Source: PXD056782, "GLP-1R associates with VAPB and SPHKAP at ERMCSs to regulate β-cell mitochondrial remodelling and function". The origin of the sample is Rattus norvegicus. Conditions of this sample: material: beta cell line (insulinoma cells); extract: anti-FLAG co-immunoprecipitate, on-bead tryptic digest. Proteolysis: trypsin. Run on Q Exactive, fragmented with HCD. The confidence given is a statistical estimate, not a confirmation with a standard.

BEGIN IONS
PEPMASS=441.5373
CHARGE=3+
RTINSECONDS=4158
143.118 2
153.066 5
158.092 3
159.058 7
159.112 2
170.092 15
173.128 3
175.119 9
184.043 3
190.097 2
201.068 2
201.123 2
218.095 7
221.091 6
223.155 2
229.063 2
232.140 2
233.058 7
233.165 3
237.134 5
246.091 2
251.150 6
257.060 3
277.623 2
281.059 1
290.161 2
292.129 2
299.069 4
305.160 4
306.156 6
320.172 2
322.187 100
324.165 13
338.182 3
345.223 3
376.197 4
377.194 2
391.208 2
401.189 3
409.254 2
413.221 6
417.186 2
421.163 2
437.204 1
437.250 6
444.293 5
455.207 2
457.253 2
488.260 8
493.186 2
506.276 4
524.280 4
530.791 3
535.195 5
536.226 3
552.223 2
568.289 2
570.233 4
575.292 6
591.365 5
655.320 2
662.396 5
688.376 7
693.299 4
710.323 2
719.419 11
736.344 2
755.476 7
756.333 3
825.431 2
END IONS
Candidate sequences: no confident match